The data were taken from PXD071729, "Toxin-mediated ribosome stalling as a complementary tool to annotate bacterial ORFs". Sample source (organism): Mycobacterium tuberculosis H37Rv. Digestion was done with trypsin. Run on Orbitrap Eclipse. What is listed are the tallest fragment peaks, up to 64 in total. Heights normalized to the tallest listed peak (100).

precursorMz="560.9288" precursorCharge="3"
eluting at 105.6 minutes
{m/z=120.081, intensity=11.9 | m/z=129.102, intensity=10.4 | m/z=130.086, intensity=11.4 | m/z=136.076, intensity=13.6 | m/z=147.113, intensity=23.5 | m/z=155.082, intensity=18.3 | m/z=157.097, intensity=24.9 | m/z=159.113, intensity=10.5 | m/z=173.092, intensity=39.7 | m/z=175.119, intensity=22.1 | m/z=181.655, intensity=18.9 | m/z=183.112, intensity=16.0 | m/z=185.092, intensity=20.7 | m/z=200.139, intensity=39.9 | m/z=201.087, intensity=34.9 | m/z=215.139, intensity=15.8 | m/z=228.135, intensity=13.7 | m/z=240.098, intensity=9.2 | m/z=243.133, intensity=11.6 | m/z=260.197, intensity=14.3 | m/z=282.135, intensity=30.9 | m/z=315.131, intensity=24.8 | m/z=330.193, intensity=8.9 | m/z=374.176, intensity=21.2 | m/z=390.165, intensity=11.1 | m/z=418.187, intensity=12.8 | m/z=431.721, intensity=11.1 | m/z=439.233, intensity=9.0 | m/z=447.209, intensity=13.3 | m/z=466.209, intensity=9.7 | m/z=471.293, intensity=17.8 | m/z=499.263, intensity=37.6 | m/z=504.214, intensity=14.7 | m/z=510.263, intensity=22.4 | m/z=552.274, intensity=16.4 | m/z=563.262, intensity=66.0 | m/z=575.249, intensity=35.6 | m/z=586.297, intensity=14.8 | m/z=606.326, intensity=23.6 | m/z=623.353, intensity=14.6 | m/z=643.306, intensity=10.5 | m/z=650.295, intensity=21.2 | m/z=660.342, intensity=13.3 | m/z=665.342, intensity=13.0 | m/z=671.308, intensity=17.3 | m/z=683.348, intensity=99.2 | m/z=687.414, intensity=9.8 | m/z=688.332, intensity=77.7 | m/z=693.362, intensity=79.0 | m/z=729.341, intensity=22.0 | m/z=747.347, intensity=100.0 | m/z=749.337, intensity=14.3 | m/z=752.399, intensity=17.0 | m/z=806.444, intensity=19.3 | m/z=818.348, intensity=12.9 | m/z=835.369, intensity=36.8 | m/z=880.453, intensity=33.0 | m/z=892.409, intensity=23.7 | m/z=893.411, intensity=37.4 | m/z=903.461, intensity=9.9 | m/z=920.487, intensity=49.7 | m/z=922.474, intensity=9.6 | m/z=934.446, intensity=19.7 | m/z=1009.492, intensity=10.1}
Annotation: 175.12 is y1 +R, 466.21 is y4 +SM(ox)G, 563.26 is y5 +P, 282.14 is y5(2+), 650.30 is y6 +S, 747.35 is y7 +P, 374.18 is y7(2+), 575.25 is b5, 688.33 is b6 +L, 835.37 is b7 +M(ox), 499.26 is y5-CH4SO, 586.30 is y6-CH4SO, 683.35 is y7-CH4SO, 729.34 is y7-H2O, 671.31 is b6-NH3, 818.35 is b7-NH3, 390.17 is internal PYE, 504.21 is internal PYEN, 136.08 is imm Y
Putative peptide: APYENLM(ox)VPSPSM(ox)GR
Conf.: 99%
Not ruled out: none
Calculated monoisotopic mass: 1679.7647 Da | Error: -0.1 ppm | Share of listed intensity explained: 43% | Backbone bonds with an ion: 8 of 14 | Species: Mycobacterium tuberculosis | Neutral mass: 1679.765 Da
Likely co-fragmented peptide: AENLSC(cam)SVIK, 2+, precursor 560.79. Ions: 147.11 is y1, 201.09 is b2, 260.20 is y2, 315.13 is b3, 606.33 is y5, 693.36 is y6, 806.44 is y7, 920.49 is y8